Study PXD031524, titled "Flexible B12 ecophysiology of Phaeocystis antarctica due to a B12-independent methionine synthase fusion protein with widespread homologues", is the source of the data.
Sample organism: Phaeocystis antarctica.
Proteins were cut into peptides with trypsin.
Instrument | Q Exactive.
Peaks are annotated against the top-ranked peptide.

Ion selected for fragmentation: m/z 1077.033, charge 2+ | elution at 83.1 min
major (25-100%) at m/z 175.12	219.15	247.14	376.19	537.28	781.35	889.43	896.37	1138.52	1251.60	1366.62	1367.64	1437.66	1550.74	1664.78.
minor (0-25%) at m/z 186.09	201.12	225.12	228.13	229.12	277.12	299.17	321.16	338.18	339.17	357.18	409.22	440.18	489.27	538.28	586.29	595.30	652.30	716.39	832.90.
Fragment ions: 175.12 y1 +R; 338.18 y2 +Y; 409.22 y3 +A; 537.28 y4 +Q; 652.30 y5 +D; 781.35 y6 +E; 896.37 y7 +D; 1138.52 y9 +NK; 1251.60 y10 +L; 1366.62 y11 +D; 1437.66 y12 +A; 1550.74 y13 +L; 1664.78 y14 +N; 832.90 y14^2; 889.43 y15^2 +L; 247.14 b2 +VF; 376.19 b3 +E; 489.27 b4 +L; 716.39 b6 +NL; 321.16 y2-NH3; 586.29 b5-NH3; 219.15 a2; 201.12 internal DL-CO; 228.13 internal LN; 229.12 internal DL; 277.12 internal FE; 299.17 internal NLA; 339.17 internal ELN-H2O; 357.18 internal ELN
Top hit: VFELNLADLNKDEDQAYR
Reliability: 0.99
Modifications: none; Source protein: Small ribosomal subunit protein eS1 (PANT1444_LOCUS15629, A0A7S0HQA3); Protein positions: 65-82; Observed mass: 2152.051 Da; Stretches of unproven order: V1-F2, N10-K11